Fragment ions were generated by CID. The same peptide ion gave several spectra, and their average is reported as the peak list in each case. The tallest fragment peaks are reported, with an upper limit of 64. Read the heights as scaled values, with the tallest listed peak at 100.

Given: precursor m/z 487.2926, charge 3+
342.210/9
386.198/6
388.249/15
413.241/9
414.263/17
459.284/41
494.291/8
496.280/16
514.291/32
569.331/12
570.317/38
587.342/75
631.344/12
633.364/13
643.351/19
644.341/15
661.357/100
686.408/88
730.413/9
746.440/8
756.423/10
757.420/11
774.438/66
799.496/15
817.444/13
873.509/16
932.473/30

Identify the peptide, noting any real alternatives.
KNVATFLVQAGIAK (0.99)

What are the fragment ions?
342.210 b3 | 386.198 int NVAT | 388.249 y4 | 413.241 b4 | 459.284 y5 | 496.280 b5-H2O | 514.291 b5 | 570.317 y6-NH3 | 587.342 y6 | 633.364 a6 | 643.351 b6-H2O | 661.357 b6 | 686.408 y7 | 730.413 precursor^2 | 746.440 a7 | 756.423 b7-H2O | 757.420 b7-NH3 | 774.438 b7 | 799.496 y8 | 873.509 b8